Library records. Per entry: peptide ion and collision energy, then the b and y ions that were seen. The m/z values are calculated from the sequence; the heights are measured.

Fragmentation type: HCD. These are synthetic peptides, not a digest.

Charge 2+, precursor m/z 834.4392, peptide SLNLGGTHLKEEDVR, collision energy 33
```text
• m/z: 175.119 Int.: 19 <y1>
• m/z: 201.123 Int.: 14 <b2>
• m/z: 274.187 Int.: 100 <y2>
• m/z: 315.166 Int.: 24 <b3>
• m/z: 518.257 Int.: 9 <y4>
• m/z: 620.818 Int.: 10 <y11(2+)>
• m/z: 647.299 Int.: 9 <y5>
• m/z: 677.360 Int.: 10 <y12(2+)>
• m/z: 734.381 Int.: 20 <y13(2+)>
• m/z: 775.394 Int.: 13 <y6>
• m/z: 780.400 Int.: 9 <b8>
• m/z: 888.479 Int.: 13 <y7>
• m/z: 893.484 Int.: 8 <b9>
• m/z: 1025.537 Int.: 15 <y8>
• m/z: 1183.607 Int.: 13 <y10>
• m/z: 1240.628 Int.: 39 <y11>
• m/z: 1353.712 Int.: 9 <y12>
• m/z: 1394.691 Int.: 30 <b13>
```

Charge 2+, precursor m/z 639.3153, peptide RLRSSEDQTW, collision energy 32
```text
• m/z: 205.097 Int.: 9 <y1>
• m/z: 306.145 Int.: 8 <y2>
• m/z: 365.204 Int.: 7 <b6(2+)>
• m/z: 422.717 Int.: 100 <b7(2+)>
• m/z: 426.294 Int.: 2 <b3>
• m/z: 434.203 Int.: 3 <y3>
• m/z: 486.746 Int.: 10 <b8(2+)>
• m/z: 537.270 Int.: 11 <b9(2+)>
• m/z: 844.427 Int.: 7 <b7>
• m/z: 1121.522 Int.: 2 <y9>
```

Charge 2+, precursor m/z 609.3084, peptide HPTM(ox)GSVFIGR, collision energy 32
```text
• m/z: 175.119 Int.: 4 <y1>
• m/z: 232.140 Int.: 3 <y2>
• m/z: 235.119 Int.: 100 <b2>
• m/z: 345.224 Int.: 2 <y3>
• m/z: 492.253 Int.: 2 <y9(2+)>
• m/z: 492.293 Int.: 3 <y4>
• m/z: 540.779 Int.: 23 <y10(2+)>
• m/z: 591.361 Int.: 2 <y5>
• m/z: 678.393 Int.: 3 <y6>
• m/z: 735.415 Int.: 11 <y7>
• m/z: 882.450 Int.: 8 <y8>
• m/z: 983.498 Int.: 14 <y9>
• m/z: 1080.551 Int.: 8 <y10>
```

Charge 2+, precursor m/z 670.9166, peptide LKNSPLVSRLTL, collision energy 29
```text
• m/z: 132.102 Int.: 11 <y1>
• m/z: 233.150 Int.: 5 <y2>
• m/z: 242.186 Int.: 43 <b2>
• m/z: 356.229 Int.: 27 <b3>
• m/z: 443.261 Int.: 14 <b4>
• m/z: 449.790 Int.: 3 <y8(2+)>
• m/z: 502.335 Int.: 3 <y4>
• m/z: 554.846 Int.: 8 <b10(2+)>
• m/z: 589.367 Int.: 19 <y5>
• m/z: 605.369 Int.: 8 <b11(2+)>
• m/z: 614.375 Int.: 49 <y11(2+)>
• m/z: 653.398 Int.: 11 <b6>
• m/z: 688.435 Int.: 11 <y6>
• m/z: 801.519 Int.: 11 <y7>
• m/z: 898.572 Int.: 84 <y8>
• m/z: 985.604 Int.: 46 <y9>
• m/z: 1099.647 Int.: 100 <y10>
```

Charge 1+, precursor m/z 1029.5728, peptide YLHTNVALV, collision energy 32
```text
• m/z: 414.214 Int.: 100 <b3>
• m/z: 515.261 Int.: 35 <b4>
• m/z: 629.304 Int.: 60 <b5>
• m/z: 728.373 Int.: 83 <b6>
• m/z: 753.425 Int.: 24 <y7>
• m/z: 799.410 Int.: 66 <b7>
• m/z: 866.509 Int.: 4 <y8>
• m/z: 912.494 Int.: 30 <b8>
```

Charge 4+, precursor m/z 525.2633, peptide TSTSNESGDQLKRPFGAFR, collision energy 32
```text
• m/z: 175.119 Int.: 7 <y1>
• m/z: 189.087 Int.: 37 <b2>
• m/z: 347.687 Int.: 3 <y6(2+)>
• m/z: 393.224 Int.: 1 <y3>
• m/z: 407.240 Int.: 2 <y10(3+)>
• m/z: 425.738 Int.: 13 <y7(2+)>
• m/z: 445.582 Int.: 2 <y11(3+)>
• m/z: 450.246 Int.: 3 <y4>
• m/z: 464.590 Int.: 9 <y12(3+)>
• m/z: 489.785 Int.: 16 <y8(2+)>
• m/z: 493.600 Int.: 21 <y13(3+)>
• m/z: 501.246 Int.: 3 <b14(3+)>
• m/z: 536.615 Int.: 11 <y14(3+)>
• m/z: 546.327 Int.: 15 <y9(2+)>
• m/z: 569.276 Int.: 10 <b16(3+)>
• m/z: 574.629 Int.: 17 <y15(3+)>
• m/z: 597.314 Int.: 2 <y5>
• m/z: 603.639 Int.: 22 <y16(3+)>
• m/z: 610.357 Int.: 32 <y10(2+)>
• m/z: 637.322 Int.: 13 <y17(3+)>
• m/z: 666.333 Int.: 3 <y18(3+)>
• m/z: 667.870 Int.: 10 <y11(2+)>
• m/z: 694.367 Int.: 13 <y6>
• m/z: 696.381 Int.: 49 <y12(2+)>
• m/z: 739.897 Int.: 100 <y13(2+)>
• m/z: 804.418 Int.: 44 <y14(2+)>
• m/z: 853.411 Int.: 8 <b16(2+)>
• m/z: 861.440 Int.: 36 <y15(2+)>
• m/z: 904.956 Int.: 16 <y16(2+)>
```

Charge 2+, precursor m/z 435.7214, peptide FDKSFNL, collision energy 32
```text
• m/z: 132.102 Int.: 92 <y1>
• m/z: 246.145 Int.: 24 <y2>
• m/z: 263.103 Int.: 37 <b2>
• m/z: 313.153 Int.: 23 <b5(2+)>
• m/z: 370.174 Int.: 4 <b6(2+)>
• m/z: 391.198 Int.: 39 <b3>
• m/z: 393.213 Int.: 4 <y3>
• m/z: 478.230 Int.: 100 <b4>
• m/z: 480.245 Int.: 4 <y4>
• m/z: 608.340 Int.: 36 <y5>
• m/z: 625.298 Int.: 33 <b5>
• m/z: 723.367 Int.: 43 <y6>
• m/z: 739.341 Int.: 17 <b6>
```

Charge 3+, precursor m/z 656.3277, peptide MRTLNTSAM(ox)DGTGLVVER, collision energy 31
```text
• m/z: 175.119 Int.: 30 <y1>
• m/z: 288.149 Int.: 6 <b2>
• m/z: 304.162 Int.: 19 <y2>
• m/z: 308.665 Int.: 4 <b5(2+)>
• m/z: 359.189 Int.: 8 <b6(2+)>
• m/z: 402.705 Int.: 5 <b7(2+)>
• m/z: 403.230 Int.: 45 <y3>
• m/z: 438.224 Int.: 3 <b8(2+)>
• m/z: 502.298 Int.: 67 <y4>
• m/z: 546.771 Int.: 6 <y10(2+)>
• m/z: 582.290 Int.: 5 <y11(2+)>
• m/z: 615.382 Int.: 26 <y5>
• m/z: 616.324 Int.: 31 <b5>
• m/z: 672.404 Int.: 100 <y6>
• m/z: 717.371 Int.: 22 <b6>
• m/z: 773.452 Int.: 35 <y7>
• m/z: 804.403 Int.: 40 <b7>
• m/z: 830.473 Int.: 45 <y8>
• m/z: 875.440 Int.: 77 <b8>
• m/z: 945.500 Int.: 70 <y9>
• m/z: 1022.476 Int.: 11 <b9>
• m/z: 1092.535 Int.: 14 <y10>
• m/z: 1137.503 Int.: 4 <b10>
• m/z: 1163.573 Int.: 5 <y11>
• m/z: 1352.593 Int.: 3 <b13>
```

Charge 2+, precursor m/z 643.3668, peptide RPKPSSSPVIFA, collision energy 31
```text
• m/z: 237.123 Int.: 77 <y2>
• m/z: 254.161 Int.: 12 <b2>
• m/z: 350.207 Int.: 7 <y3>
• m/z: 370.706 Int.: 7 <b7(2+)>
• m/z: 382.256 Int.: 4 <b3>
• m/z: 419.233 Int.: 33 <b8(2+)>
• m/z: 468.767 Int.: 100 <b9(2+)>
• m/z: 525.309 Int.: 54 <b10(2+)>
• m/z: 598.843 Int.: 10 <b11(2+)>
• m/z: 740.405 Int.: 20 <b7>
• m/z: 936.526 Int.: 92 <b9>
• m/z: 1049.610 Int.: 83 <b10>
```

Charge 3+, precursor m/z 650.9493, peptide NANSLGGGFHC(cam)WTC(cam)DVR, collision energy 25
```text
• m/z: 175.119 Int.: 5 <y1>
• m/z: 186.087 Int.: 40 <b2>
• m/z: 274.187 Int.: 35 <y2>
• m/z: 300.130 Int.: 8 <b3>
• m/z: 387.162 Int.: 9 <b4>
• m/z: 500.246 Int.: 3 <b5>
• m/z: 549.245 Int.: 3 <y4>
• m/z: 567.234 Int.: 6 <y8(2+)>
• m/z: 640.769 Int.: 1 <y9(2+)>
• m/z: 650.293 Int.: 5 <y5>
• m/z: 669.279 Int.: 4 <y10(2+)>
• m/z: 697.790 Int.: 16 <y11(2+)>
• m/z: 726.301 Int.: 100 <y12(2+)>
• m/z: 782.843 Int.: 43 <y13(2+)>
• m/z: 826.359 Int.: 57 <y14(2+)>
• m/z: 836.372 Int.: 5 <y6>
• m/z: 839.330 Int.: 1 <b15(2+)>
• m/z: 883.380 Int.: 97 <y15(2+)>
• m/z: 888.865 Int.: 2 <b16(2+)>
• m/z: 918.899 Int.: 7 <y16(2+)>
• m/z: 996.403 Int.: 7 <y7>
• m/z: 1133.462 Int.: 4 <y8>
• m/z: 1451.594 Int.: 2 <y12>
```

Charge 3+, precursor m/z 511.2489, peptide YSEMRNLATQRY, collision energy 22
```text
• m/z: 182.081 Int.: 2 <y1>
• m/z: 251.103 Int.: 23 <b2>
• m/z: 284.148 Int.: 5 <y4(2+)>
• m/z: 319.666 Int.: 2 <y5(2+)>
• m/z: 334.147 Int.: 1 <b5(2+)>
• m/z: 380.145 Int.: 2 <b3>
• m/z: 391.169 Int.: 4 <b6(2+)>
• m/z: 447.711 Int.: 15 <b7(2+)>
• m/z: 466.241 Int.: 7 <y3>
• m/z: 483.229 Int.: 10 <b8(2+)>
• m/z: 533.753 Int.: 2 <b9(2+)>
• m/z: 567.289 Int.: 43 <y4>
• m/z: 576.801 Int.: 23 <y9(2+)>
• m/z: 638.326 Int.: 21 <y5>
• m/z: 641.322 Int.: 87 <y10(2+)>
• m/z: 667.287 Int.: 1 <b5>
• m/z: 675.833 Int.: 11 <b11(2+)>
• m/z: 684.838 Int.: 100 <y11(2+)>
• m/z: 781.330 Int.: 4 <b6>
• m/z: 894.414 Int.: 2 <b7>
• m/z: 965.451 Int.: 1 <b8>
```

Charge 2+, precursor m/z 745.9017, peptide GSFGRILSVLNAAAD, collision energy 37
```text
• m/z: 134.045 Int.: 17 <y1>
• m/z: 145.061 Int.: 3 <b2>
• m/z: 205.082 Int.: 34 <y2>
• m/z: 276.119 Int.: 8 <y3>
• m/z: 347.156 Int.: 5 <y4>
• m/z: 459.264 Int.: 12 <b9(2+)>
• m/z: 505.252 Int.: 21 <b5>
• m/z: 515.806 Int.: 3 <b10(2+)>
• m/z: 572.827 Int.: 3 <b11(2+)>
• m/z: 608.346 Int.: 42 <b12(2+)>
• m/z: 618.336 Int.: 10 <b6>
• m/z: 717.391 Int.: 4 <y14(2+)>
• m/z: 731.420 Int.: 37 <b7>
• m/z: 818.452 Int.: 39 <b8>
• m/z: 917.520 Int.: 100 <b9>
• m/z: 1030.604 Int.: 56 <b10>
• m/z: 1144.647 Int.: 33 <b11>
• m/z: 1215.684 Int.: 8 <b12>
• m/z: 1286.722 Int.: 6 <b13>
```